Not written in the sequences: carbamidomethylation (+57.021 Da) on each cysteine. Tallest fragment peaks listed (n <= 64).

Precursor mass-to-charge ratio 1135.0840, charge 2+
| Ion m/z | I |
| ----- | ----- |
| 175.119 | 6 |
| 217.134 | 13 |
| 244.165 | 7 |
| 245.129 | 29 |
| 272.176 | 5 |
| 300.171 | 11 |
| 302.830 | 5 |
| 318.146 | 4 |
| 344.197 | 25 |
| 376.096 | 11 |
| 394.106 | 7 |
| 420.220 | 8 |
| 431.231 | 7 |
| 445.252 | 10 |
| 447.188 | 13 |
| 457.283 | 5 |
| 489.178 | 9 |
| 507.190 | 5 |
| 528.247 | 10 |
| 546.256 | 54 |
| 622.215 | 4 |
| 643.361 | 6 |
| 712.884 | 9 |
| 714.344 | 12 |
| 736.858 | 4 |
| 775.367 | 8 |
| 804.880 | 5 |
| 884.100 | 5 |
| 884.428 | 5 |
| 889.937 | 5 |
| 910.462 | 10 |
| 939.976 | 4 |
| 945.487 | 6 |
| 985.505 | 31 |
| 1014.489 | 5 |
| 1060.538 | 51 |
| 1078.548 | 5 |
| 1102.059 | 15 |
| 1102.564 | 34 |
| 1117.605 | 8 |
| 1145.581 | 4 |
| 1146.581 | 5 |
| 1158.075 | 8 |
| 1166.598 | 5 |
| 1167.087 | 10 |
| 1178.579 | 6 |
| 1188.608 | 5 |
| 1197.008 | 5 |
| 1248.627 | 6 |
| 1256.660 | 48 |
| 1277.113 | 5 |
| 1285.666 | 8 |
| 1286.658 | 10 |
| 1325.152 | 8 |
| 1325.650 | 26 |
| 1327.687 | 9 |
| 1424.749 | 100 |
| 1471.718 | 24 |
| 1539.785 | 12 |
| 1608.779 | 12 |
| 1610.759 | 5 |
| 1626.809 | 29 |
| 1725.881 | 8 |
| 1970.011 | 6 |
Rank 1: LWPFVSDPAPVPSSQAAVSSAR, probability 0.99
Monoisotopic mass: 2268.1539 Da | Precursor error: -0.2 ppm | Share of listed intensity explained: 56% | Bond coverage: 11 of 21 | Protein match: Syntaxin binding protein 2 (Stxbp2, F8WGM5) | Stretches of unproven order: P3-F4, P10-V11, P12-V18, S19-A21
Fragment assignments: y1 (175.119); y4 (420.220); y11 (1060.538); y13 (1256.660); y14 (1327.687); y15 (1424.749); y15^2+ (712.884); y16 (1539.785); y17 (1626.809); y18 (1725.881); y20 (1970.011); y20^2+ (985.505); y21^2+ (1078.548); b2 (300.171); b5 (643.361); a2 (272.176); internal PF-CO (217.134); internal PF (245.129); internal PFV (344.197); internal PFVS (431.231); internal PFVSD (546.256)

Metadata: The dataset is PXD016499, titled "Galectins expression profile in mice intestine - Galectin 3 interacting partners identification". Species of origin: Mus musculus. The study asks whether glycolipid- and galectin-driven (GL-Lect) endocytosis operates in mouse intestinal enterocytes. Galectins in jejunum enterocyte lysates were enriched with lactose beads and identified by MS. His-tagged galectin-3 bound to jejunum (versus PBS alone) was pulled down with Ni-NTA to identify its binding partners. Conditions of this sample: strain: C57BL/6; material: jejunum enterocytes. Protease for the digest: trypsin. MS/MS fragmentation: HCD.